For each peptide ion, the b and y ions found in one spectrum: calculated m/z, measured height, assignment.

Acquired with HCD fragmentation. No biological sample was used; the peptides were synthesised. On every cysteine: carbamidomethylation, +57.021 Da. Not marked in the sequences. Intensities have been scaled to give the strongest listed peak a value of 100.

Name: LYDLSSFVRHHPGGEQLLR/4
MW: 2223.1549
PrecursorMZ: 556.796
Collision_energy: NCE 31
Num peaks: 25
175.119 6 y_1
277.155 8 b_2
288.203 1 y_2
392.182 7 b_3
435.246 52 y_8 2+
503.775 6 y_9 2+
529.346 3 y_4
541.287 2 b_9 2+
544.962 3 y_14 3+
573.973 12 y_15 3+
611.667 22 y_16 3+
650.010 78 y_17 3+
650.355 100 y_11 2+
699.889 4 y_12 2+
704.364 41 y_18 3+
715.410 5 y_6
772.431 14 y_7
773.423 12 y_13 2+
816.940 13 y_14 2+
860.456 31 y_15 2+
869.484 43 y_8
912.445 1 b_16 2+
916.998 6 y_16 2+
974.511 4 y_17 2+
1081.568 3 b_9

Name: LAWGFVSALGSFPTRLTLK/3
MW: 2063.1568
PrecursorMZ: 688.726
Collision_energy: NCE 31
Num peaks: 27
147.113 13 y_1
185.128 30 b_2
260.197 10 y_2
361.245 1 y_3
371.208 4 b_3
414.769 4 y_7 2+
428.229 12 b_4
474.329 2 y_4
488.303 12 y_8 2+
531.819 1 y_9 2+
560.330 16 y_10 2+
616.872 17 y_11 2+
652.390 13 y_12 2+
695.906 61 y_13 2+
745.440 52 y_14 2+
761.398 2 b_7
818.975 36 y_15 2+
828.530 29 y_7
847.485 100 y_16 2+
940.525 61 y_17 2+
975.599 10 y_8
976.044 18 y_18 2+
1062.631 8 y_9
1119.652 31 y_10
1232.736 11 y_11
1303.773 4 y_12
1390.805 6 y_13

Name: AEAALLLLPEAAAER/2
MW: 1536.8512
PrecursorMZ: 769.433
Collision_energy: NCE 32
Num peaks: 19
175.119 6 y_1
201.087 11 b_2
272.124 25 b_3
343.161 18 b_4
372.188 1 y_7 2+
375.199 1 y_3
446.236 2 y_4
456.245 20 b_5
517.273 9 y_5
569.329 22 b_6
646.315 1 y_6
682.413 12 b_7
743.368 100 y_7
856.452 50 y_8
969.536 50 y_9
1082.620 32 y_10
1195.704 10 y_11
1266.742 2 y_12
1337.779 1 y_13

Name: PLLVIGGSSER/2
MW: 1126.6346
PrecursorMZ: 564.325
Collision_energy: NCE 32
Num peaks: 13
175.119 7 y_1
211.144 81 b_2
324.228 69 b_3
353.180 2 y_7 2+
423.297 30 b_4
478.226 3 y_4
535.247 12 y_5
536.381 3 b_5
592.269 82 y_6
705.353 100 y_7
804.421 68 y_8
917.505 78 y_9
1030.589 15 y_10

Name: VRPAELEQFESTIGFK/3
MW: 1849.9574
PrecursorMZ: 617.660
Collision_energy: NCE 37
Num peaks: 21
147.113 17 y_1
256.177 21 b_2
277.158 6 b_5 2+
294.181 14 y_2
333.700 7 b_6 2+
351.203 51 y_3
398.222 9 b_7 2+
424.267 10 b_4
462.251 4 b_8 2+
464.287 19 y_4
535.785 3 b_9 2+
553.309 100 b_5
565.334 12 y_5
652.366 36 y_6
666.393 51 b_6
781.409 28 y_7
795.436 44 b_7
923.495 22 b_8
928.477 21 y_8
1056.536 4 y_9
1070.563 2 b_9

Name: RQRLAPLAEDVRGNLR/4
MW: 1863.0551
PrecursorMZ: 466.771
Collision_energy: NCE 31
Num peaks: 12
175.119 2 y_1
357.722 100 y_6 2+
415.236 1 y_7 2+
418.267 1 b_7 2+
453.785 2 b_8 2+
459.267 2 y_4
515.275 1 y_9 2+
518.307 3 b_9 2+
569.992 1 y_15 3+
571.817 1 y_10 2+
575.820 59 b_10 2+
620.344 3 y_11 2+

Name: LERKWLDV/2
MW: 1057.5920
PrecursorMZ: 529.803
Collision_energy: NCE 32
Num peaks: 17
118.086 15 y_1
233.113 50 y_2
243.134 12 b_2
346.197 4 y_3
357.208 26 b_5 2+
399.235 12 b_3
408.740 13 y_6 2+
413.750 63 b_6 2+
471.264 100 b_7 2+
473.261 7 y_7 2+
527.330 35 b_4
660.372 3 y_5
713.409 48 b_5
816.473 9 y_6
826.493 41 b_6
941.520 16 b_7
945.515 9 y_7